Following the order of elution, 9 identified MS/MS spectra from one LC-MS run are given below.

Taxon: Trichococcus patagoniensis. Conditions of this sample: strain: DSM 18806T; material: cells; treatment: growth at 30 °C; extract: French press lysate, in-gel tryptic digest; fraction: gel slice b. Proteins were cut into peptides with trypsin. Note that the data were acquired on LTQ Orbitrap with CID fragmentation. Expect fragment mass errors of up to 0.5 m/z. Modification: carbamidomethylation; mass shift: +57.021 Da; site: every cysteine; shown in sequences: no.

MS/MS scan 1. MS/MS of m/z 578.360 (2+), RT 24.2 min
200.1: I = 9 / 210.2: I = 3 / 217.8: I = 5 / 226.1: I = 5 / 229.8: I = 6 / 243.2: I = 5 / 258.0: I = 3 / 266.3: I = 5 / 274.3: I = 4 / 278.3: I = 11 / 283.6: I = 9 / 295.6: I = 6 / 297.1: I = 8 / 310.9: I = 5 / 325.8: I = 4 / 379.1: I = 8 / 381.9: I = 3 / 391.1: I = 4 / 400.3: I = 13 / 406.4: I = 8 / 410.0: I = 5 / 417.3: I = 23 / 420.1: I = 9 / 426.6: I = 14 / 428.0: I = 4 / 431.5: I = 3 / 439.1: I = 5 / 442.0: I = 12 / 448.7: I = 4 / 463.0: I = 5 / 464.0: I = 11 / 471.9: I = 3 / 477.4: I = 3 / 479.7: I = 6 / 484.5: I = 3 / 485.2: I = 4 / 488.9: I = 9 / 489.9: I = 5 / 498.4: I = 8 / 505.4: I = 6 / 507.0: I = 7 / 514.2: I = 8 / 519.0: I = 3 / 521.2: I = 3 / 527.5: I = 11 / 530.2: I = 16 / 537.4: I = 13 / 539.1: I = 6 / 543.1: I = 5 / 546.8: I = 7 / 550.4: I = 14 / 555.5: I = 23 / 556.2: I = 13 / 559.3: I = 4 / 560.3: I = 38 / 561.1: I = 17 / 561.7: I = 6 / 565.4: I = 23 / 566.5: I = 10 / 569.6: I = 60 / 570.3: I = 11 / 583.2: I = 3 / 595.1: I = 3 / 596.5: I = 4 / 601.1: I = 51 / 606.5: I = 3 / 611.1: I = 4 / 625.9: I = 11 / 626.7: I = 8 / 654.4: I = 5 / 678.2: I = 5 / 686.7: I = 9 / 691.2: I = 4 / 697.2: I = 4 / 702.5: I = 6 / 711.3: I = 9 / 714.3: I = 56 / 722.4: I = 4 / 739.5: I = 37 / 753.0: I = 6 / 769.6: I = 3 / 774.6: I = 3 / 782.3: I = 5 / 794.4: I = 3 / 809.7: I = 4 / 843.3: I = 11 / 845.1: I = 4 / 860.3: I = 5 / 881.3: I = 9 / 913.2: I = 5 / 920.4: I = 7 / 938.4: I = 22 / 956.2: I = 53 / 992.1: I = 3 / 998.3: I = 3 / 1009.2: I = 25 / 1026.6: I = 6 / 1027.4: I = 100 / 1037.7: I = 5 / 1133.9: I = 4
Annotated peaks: y4 = 417.3, y5 +I = 530.2, y6 +A = 601.1, y7 +L = 714.3, y8 +E = 843.3, y9 +L = 956.2, y10 +A = 1027.4, b2 +KA = 200.1, b4 +LE = 442.0, b5^2+ +L = 278.3, b7 +AI = 739.5, b9 +AQ = 938.4, y7-NH3 = 697.2, b9-H2O = 920.4, a7 = 711.3, precursor-H2O^2+ = 569.6
Best match: KALELAIAQAK
Assignment confidence: firm
Source protein: phosphoglucomutase (alpha-D-glucose-1,6-bisphosphate-dependent) (C8U37_10249, A0A2T5IQ57)
Organism: Trichococcus patagoniensis

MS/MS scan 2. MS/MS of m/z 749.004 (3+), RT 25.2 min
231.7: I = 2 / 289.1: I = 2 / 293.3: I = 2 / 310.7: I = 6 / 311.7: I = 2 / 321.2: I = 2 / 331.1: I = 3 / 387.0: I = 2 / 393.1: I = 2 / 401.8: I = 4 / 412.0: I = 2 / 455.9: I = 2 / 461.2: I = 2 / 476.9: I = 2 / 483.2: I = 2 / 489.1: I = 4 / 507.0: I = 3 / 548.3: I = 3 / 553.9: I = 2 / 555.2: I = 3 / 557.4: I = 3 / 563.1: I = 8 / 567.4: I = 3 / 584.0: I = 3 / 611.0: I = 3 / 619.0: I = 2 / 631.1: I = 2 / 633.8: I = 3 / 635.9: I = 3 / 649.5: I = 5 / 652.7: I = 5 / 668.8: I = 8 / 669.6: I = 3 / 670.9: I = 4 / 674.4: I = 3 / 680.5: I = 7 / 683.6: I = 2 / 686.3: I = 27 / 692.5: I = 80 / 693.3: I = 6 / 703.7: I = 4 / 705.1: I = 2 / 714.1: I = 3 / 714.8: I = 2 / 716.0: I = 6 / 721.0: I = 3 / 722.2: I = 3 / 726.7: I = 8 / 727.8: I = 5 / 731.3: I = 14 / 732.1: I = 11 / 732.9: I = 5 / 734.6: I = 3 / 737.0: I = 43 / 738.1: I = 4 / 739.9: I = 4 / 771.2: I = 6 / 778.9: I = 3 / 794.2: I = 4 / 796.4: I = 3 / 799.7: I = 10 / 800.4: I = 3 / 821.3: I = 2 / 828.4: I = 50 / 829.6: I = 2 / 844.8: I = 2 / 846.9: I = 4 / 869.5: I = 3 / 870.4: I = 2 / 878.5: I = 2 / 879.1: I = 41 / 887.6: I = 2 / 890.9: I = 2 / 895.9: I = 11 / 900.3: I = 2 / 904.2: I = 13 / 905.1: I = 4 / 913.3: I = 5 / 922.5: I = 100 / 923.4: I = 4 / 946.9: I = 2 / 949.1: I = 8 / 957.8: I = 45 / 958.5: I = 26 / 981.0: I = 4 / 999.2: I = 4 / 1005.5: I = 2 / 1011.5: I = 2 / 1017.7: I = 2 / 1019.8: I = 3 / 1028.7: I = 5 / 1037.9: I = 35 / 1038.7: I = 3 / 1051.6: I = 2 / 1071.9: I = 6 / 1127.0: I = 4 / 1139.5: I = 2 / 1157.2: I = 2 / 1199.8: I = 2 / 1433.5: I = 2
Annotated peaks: y5 = 567.4, y12^2+ = 668.8, y13^2+ +D = 726.7, y14^2+ +M[Oxidation] = 799.7, y15^2+ +G = 828.4, y16^2+ +T = 879.1, y17^2+ +S = 922.5, y18^2+ +A = 957.8, y19^2+ +C = 1037.9, y19^3+ = 692.5, b3 +GLC = 331.1, b5 +AS = 489.1, y19-H2O^3+ = 686.3
Best match: GLCASTGM[Oxidation]DAM[Oxidation]THAIEGYVTK
Assignment confidence: firm
Source protein: Lactaldehyde reductase (C8U37_110110, A0A2T5IK45)
Organism: Trichococcus patagoniensis

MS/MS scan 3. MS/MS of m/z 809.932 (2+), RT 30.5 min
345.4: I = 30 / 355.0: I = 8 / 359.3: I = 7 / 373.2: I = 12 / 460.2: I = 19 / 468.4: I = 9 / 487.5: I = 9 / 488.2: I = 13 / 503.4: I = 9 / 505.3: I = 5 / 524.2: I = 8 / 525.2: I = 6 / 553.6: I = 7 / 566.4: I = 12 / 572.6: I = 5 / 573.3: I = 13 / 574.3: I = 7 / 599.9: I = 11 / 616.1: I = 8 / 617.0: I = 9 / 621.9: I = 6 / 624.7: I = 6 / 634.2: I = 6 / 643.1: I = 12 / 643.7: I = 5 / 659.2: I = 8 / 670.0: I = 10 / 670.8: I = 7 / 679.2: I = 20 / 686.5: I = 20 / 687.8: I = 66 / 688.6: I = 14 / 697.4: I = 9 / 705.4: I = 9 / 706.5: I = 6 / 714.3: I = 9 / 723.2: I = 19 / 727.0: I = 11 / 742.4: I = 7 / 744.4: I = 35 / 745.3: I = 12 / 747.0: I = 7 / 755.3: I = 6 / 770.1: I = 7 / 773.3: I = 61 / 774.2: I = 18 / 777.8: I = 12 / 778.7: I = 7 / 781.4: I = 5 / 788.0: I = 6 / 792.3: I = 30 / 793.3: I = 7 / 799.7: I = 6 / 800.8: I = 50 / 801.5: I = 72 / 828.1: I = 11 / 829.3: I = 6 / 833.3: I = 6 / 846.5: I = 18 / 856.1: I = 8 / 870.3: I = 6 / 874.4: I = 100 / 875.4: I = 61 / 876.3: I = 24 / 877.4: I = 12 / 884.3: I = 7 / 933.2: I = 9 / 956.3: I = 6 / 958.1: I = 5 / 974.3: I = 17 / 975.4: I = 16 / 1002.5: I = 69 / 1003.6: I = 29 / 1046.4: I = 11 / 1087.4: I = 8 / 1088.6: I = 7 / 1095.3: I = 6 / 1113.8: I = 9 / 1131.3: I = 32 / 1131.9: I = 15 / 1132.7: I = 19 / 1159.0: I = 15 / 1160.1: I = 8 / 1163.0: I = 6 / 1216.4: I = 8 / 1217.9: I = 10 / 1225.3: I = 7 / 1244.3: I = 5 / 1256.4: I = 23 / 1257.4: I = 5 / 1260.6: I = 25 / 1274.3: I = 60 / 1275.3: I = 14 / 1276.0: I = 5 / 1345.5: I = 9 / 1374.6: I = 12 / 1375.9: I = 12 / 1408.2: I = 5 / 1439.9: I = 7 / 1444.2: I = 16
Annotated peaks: y3 +AVR = 345.4, y4 +D = 460.2, y5 +L = 573.3, y6 +L = 686.5, y7 +S = 773.3, y8 +T = 874.4, y9 +K = 1002.5, y10 +E = 1131.3, y10^2+ = 566.4, y11 +E = 1260.6, y12 +N = 1374.6, y12^2+ = 687.8, y13^2+ +L = 744.4, b3 +MLN = 359.3, b4 +E = 488.2, b5 +E = 617.0, b7 +KT = 846.5, b8 +S = 933.2, b9 +L = 1046.4, b12 +LDA = 1345.5, y7-H2O = 755.3, precursor-H2O^2+ = 800.8, y7 isotope = 774.2, y8 isotope = 875.4, y9 isotope = 1003.6
Best match: MLNEEKTSLLDAVR
Assignment confidence: firm
Source protein: Fe-S cluster assembly protein SufD (C8U37_1127, A0A2T5IIV9)
Organism: Trichococcus patagoniensis

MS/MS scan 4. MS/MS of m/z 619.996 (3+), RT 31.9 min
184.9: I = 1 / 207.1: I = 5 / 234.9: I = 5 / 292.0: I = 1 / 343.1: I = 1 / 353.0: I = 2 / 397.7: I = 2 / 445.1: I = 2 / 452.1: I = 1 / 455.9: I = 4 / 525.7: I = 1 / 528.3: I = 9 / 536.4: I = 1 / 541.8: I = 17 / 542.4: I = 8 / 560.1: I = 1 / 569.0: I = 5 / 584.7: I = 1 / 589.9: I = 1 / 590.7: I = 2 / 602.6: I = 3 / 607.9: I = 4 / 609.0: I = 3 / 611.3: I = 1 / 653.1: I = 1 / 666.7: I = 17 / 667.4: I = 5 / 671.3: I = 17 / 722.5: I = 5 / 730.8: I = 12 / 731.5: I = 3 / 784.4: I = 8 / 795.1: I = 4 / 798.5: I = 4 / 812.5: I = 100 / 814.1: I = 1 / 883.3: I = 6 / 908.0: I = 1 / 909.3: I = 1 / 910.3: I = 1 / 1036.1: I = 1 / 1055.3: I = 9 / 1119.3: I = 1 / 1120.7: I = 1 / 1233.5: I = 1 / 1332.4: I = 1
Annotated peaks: y11^2+ = 666.7, y12^2+ +Q = 730.8, y13^2+ +Y = 812.5, b2 +SF = 234.9, a2 = 207.1
Best match: SFYQVNPIQTEKLYK
Assignment confidence: good
Source protein: 23S rRNA m(5)U-1939 methyltransferase (C8U37_10689, A0A2T5IMB5)
Organism: Trichococcus patagoniensis

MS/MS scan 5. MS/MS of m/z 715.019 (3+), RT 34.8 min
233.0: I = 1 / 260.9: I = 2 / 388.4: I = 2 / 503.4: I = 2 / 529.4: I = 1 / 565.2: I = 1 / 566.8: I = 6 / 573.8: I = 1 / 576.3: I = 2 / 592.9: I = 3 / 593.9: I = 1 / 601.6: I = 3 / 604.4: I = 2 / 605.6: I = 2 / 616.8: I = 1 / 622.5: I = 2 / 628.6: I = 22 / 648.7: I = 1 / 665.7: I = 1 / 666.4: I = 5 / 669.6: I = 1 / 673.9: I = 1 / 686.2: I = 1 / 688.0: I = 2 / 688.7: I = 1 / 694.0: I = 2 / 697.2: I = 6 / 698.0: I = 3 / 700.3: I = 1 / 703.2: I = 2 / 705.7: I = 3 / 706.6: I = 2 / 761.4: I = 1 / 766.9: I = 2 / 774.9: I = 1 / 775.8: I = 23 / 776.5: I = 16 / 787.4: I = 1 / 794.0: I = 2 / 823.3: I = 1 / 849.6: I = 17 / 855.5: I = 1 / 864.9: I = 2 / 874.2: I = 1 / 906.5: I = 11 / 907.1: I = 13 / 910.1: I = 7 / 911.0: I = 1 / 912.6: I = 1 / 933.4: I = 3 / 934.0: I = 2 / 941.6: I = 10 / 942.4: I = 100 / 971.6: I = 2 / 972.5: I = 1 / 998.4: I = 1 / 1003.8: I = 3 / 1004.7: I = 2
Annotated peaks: y14^2+ = 849.6, y16^2+ +AN = 942.4, y16^3+ = 628.6, b2 +FI = 260.9, b16^2+ = 907.1, y13^2+ or b14^2+ = 775.8
Best match: FIANM[Oxidation]PTEEVFSAPDFRR
Assignment confidence: good
Source protein: PepS aminopeptidase (C8U37_11095, A0A2T5IK37)
Organism: Trichococcus patagoniensis

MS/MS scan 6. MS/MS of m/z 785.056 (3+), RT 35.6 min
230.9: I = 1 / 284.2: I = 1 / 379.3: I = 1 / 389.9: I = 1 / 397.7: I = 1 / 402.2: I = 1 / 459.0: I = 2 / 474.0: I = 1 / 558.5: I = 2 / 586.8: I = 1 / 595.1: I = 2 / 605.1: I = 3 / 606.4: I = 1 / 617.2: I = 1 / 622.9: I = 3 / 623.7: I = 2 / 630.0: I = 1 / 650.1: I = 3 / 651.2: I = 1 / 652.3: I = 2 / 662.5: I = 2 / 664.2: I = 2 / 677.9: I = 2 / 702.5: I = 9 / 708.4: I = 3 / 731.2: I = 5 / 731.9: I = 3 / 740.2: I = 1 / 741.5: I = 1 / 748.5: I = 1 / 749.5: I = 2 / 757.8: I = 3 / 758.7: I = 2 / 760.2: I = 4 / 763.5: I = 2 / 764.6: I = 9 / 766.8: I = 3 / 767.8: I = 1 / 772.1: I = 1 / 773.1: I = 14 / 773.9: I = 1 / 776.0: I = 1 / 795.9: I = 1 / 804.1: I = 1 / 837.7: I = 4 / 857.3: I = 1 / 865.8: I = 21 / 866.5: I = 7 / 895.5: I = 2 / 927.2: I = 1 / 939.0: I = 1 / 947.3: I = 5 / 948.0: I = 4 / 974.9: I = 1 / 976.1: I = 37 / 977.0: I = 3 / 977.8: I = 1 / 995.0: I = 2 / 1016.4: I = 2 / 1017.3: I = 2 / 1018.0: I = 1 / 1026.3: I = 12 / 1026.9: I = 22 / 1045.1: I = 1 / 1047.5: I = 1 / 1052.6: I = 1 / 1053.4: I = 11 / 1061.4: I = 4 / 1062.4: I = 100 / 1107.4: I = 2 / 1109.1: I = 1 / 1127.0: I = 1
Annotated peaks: y11^2+ = 650.1, y12^2+ +Y = 731.2, y14^2+ +LV = 837.7, y15^2+ +G = 865.8, y17^2+ +GY = 976.1, y18^2+ +T = 1026.9, y19^2+ +A = 1062.4, y19^3+ = 708.4, y19-H2O^3+ = 702.5, y19-H2O^2+ or y19-NH3^2+ = 1053.4
Best match: TEATGYGLVYYTQEM[Oxidation]LKANGK
Assignment confidence: firm
Source protein: Glutamate dehydrogenase (C8U37_101216, A0A2T5IRC4)
Organism: Trichococcus patagoniensis

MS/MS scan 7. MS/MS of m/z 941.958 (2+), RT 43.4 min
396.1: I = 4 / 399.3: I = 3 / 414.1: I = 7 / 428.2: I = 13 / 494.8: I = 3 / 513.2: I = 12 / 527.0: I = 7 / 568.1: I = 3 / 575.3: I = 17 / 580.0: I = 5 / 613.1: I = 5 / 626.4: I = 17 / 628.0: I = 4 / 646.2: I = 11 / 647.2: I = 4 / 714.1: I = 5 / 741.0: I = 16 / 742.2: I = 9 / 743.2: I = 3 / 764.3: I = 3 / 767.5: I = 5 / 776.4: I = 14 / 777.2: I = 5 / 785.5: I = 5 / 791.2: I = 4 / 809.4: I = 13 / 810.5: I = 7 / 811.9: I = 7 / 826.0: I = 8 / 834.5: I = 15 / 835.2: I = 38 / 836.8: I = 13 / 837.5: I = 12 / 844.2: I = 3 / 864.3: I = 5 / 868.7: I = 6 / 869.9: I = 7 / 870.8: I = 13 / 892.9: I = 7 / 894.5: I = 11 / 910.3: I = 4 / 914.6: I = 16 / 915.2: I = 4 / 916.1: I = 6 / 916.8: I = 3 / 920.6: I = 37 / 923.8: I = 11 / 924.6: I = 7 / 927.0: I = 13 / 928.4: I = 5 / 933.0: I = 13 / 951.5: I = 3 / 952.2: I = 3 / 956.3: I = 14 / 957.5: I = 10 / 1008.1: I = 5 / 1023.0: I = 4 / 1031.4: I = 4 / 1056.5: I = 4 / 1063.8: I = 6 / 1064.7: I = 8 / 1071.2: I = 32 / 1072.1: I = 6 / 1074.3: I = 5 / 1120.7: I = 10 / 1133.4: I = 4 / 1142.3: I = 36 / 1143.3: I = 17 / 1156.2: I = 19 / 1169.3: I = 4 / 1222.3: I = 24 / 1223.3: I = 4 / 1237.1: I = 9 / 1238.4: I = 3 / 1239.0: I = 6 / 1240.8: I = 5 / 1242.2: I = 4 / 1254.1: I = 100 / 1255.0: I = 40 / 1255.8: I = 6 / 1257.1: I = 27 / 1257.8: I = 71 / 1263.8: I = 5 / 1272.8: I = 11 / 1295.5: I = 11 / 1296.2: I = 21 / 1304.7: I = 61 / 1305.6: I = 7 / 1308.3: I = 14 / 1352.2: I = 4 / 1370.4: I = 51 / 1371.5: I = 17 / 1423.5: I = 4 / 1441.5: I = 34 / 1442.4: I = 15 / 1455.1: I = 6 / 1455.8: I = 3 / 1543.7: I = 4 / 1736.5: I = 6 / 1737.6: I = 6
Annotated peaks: y4 = 428.2, y5 +F = 575.3, y6 +A = 646.2, y7 +Y = 809.4, y8 +F = 956.3, y9 +D = 1071.2, y10 +A = 1142.3, y11 +D = 1257.8, y12 +L = 1370.4, y13 +A = 1441.5, y15^2+ +VQ = 835.2, b5 = 513.2, b6 +L = 626.4, b7 +D = 741.0, b10 +ADF = 1074.3, b12 +YA = 1308.3, b16 = 1736.5, y7-H2O = 791.2, y13-H2O = 1423.5, b9-NH3 = 910.3, a4 = 414.1, precursor-H2O^2+ = 933.0, y6 isotope = 647.2, b7 isotope = 742.2, y7 isotope = 810.5, y8 isotope = 957.5, y9 isotope = 1072.1, y10 isotope = 1143.3, y12 isotope = 1371.5, y13 isotope = 1442.4, b16 isotope = 1737.6
Best match: VDVQALDADFYAFSGHK
Assignment confidence: firm
Source protein: cysteine desulfurase (C8U37_1128, A0A2T5IIS8)
Organism: Trichococcus patagoniensis

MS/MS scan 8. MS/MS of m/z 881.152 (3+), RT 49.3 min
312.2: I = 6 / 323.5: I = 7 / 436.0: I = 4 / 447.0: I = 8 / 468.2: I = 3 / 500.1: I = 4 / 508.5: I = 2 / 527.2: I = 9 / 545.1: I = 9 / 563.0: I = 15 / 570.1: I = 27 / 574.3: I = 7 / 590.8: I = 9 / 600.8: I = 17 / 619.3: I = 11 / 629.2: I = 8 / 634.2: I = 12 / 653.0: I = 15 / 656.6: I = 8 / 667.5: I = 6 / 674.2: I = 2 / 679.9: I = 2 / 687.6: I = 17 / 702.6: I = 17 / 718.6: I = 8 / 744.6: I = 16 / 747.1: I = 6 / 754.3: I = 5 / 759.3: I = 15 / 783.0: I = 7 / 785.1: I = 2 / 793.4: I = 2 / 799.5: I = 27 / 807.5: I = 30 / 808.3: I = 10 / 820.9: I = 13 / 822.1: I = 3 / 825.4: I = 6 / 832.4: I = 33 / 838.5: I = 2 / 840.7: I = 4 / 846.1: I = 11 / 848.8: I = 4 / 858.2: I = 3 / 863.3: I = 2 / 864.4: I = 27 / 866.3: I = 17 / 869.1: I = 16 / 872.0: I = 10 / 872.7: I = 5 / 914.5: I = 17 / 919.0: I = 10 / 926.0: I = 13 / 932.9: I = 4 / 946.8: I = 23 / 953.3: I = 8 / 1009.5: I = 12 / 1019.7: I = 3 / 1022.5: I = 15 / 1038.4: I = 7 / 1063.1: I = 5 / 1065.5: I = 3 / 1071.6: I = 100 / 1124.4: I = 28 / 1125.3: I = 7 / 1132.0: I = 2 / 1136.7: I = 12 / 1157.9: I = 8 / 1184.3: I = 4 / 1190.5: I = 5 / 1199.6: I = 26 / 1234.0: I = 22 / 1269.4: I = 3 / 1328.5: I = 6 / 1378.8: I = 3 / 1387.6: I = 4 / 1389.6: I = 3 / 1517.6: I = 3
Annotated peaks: y4 = 500.1, y7 +EGV = 785.1, y8 +E = 914.5, y10 +PL = 1124.4, y10^2+ = 563.0, y12 +GF = 1328.5, b6 = 634.2, b15 = 1517.6, b15^2+ = 759.3, b16^2+ +P = 807.5, b17^2+ +L = 864.4, b20^2+ +EEG = 1022.5, b21^2+ +V = 1071.6, b24^2+ +PDI = 1234.0, y9-H2O = 1009.5, y10 isotope = 1125.3
Best match: GHIVQVIGPVVDVGFPLEEGVPDIR
Assignment confidence: firm
Source protein: ATP synthase subunit beta (atpD, A0A2T5IN88)
Organism: Trichococcus patagoniensis

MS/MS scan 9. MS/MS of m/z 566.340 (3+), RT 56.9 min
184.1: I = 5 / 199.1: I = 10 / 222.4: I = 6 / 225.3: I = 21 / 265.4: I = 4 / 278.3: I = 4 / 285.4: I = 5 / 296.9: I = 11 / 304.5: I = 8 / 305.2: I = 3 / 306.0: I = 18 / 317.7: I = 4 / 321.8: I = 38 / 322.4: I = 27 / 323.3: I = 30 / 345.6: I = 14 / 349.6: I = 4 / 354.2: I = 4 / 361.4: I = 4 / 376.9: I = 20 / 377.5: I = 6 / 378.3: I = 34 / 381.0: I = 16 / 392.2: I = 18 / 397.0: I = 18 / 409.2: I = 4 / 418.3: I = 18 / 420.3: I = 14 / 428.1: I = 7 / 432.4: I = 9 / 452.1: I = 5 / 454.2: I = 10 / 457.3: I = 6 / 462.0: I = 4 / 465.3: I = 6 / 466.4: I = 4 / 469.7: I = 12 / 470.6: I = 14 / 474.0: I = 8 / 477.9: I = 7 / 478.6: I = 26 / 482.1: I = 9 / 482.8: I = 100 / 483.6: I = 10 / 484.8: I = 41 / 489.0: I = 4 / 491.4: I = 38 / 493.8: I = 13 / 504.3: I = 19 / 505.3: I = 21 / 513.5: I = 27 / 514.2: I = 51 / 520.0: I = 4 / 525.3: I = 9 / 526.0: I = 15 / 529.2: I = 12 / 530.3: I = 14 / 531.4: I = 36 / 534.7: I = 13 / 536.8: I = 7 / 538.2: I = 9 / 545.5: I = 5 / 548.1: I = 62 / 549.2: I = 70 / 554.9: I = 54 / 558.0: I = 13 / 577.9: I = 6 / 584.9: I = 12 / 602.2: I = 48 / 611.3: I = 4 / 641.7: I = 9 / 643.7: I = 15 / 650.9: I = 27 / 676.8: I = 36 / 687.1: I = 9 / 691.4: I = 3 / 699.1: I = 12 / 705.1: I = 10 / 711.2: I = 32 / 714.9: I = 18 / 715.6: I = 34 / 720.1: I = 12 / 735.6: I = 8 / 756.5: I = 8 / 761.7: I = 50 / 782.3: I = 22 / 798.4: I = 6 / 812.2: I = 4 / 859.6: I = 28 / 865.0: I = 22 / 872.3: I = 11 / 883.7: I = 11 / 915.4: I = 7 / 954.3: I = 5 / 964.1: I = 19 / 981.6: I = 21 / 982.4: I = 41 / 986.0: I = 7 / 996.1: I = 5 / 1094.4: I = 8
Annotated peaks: y4 = 474.0, y5 +Q = 602.2, y8 +TVL = 915.4, y9^2+ +A = 493.8, y12^2+ +QSV = 650.9, b4 = 397.0, b5 +Q = 525.3, b7 +SV = 711.2, b8 +A = 782.3, b10 +TV = 982.4, b11^2+ +L = 548.1, b13^2+ +QE = 676.8, b14^2+ +G = 705.1, b15^2+ +L = 761.7, b10-H2O^2+ = 482.8
Best match: LALVQSVATVLQEGLR
Assignment confidence: firm
Source protein: Arginine--tRNA ligase (argS, A0A2T5IM40)
Organism: Trichococcus patagoniensis